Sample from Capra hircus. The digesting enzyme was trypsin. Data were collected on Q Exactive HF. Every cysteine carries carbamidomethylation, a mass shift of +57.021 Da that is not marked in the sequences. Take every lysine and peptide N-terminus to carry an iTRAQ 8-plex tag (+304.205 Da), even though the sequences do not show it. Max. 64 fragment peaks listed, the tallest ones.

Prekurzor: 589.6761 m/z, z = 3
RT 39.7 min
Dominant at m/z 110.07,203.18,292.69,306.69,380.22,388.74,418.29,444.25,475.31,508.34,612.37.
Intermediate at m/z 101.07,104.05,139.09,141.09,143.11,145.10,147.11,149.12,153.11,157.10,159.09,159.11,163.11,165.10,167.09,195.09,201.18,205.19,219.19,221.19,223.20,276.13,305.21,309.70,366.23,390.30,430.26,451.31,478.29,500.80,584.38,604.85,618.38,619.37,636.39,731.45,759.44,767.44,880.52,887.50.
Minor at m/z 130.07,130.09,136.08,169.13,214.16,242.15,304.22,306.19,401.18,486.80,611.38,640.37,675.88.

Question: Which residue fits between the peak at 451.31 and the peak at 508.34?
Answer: A gap of 57.03 fits glycine (G), residue mass 57.02.

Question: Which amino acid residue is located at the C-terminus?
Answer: K = lysine.

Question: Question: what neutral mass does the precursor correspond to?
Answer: M = (m/z − 1.00728) × 3 = 1766.006 Da.

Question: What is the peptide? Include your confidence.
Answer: IGHFQLMQGK, confident, 99%

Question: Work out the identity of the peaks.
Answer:
mz,ion
101.07,Q immonium
104.05,M immonium
110.07,H immonium
167.09,internal GH-CO
195.09,internal GH
214.16,internal QL-CO
242.15,internal QL
276.13,internal FQ
305.21,cleaved tag
306.69,b3++
380.22,b4++
390.30,a1
418.29,b1
444.25,b5++
451.31,y1
475.31,b2
500.80,b6++
508.34,y2
584.38,a3
612.37,b3
618.38,y3-H2O
619.37,y3-NH3
636.39,y3
731.45,a4
759.44,b4
767.44,y4
880.52,y5
887.50,b5

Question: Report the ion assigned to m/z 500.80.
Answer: m/z 500.80 is due to b6++, that is, the first 6 residues (IGHFQL), charge 2+.

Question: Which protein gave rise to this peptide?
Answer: Isovaleryl-CoA dehydrogenase, mitochondrial (IVD, A0A8C2SI76), residues 361 to 370.